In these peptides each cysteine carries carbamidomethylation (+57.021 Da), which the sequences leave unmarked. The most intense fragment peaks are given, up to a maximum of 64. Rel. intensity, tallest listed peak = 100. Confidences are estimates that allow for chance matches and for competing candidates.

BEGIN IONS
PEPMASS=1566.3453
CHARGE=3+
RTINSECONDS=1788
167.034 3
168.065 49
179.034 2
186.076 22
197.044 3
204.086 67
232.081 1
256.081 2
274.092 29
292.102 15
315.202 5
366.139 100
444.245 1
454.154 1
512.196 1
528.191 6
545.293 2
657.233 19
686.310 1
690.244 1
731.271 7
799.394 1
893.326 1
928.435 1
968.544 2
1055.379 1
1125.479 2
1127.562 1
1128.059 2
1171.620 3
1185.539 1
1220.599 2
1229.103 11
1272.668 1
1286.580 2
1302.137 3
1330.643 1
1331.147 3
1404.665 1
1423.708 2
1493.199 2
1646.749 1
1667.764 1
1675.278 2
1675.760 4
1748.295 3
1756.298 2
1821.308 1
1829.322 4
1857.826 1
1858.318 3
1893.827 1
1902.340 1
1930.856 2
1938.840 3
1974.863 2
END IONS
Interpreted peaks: 315.202 -> y3 +PAK, 444.245 -> y4 +E, 545.293 -> y5 +T, 968.544 -> y9, 686.310 -> b7, 799.394 -> b8 +I, 928.435 -> b9 +E, 1185.539 -> b12 +GEA, 1286.580 -> b13 +T, 168.065 -> HexNAc-2H2O, 186.076 -> HexNAc-H2O, 204.086 -> HexNAc, 366.139 -> HexHexNAc, 512.196 -> HexHexNAcFuc, 528.191 -> Hex2HexNAc, 1127.562 -> Y0²⁺, 1229.103 -> Y1²⁺, 1302.137 -> Y1+Fuc²⁺, 1330.643 -> Y2²⁺, 1128.059 -> Y0²⁺ M+1, 1331.147 -> Y2²⁺ M+1
Ranking: {"ADGTVNQIEGEATPVNLTEPAK carrying about 2442 Da of N-glycan of unsettled composition, taking the precursor as the M+1 isotope peak": "90%"}

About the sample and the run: Conditions of this sample: material: plasma. Peptides were produced with trypsin as the protease. The method of fragmentation was HCD.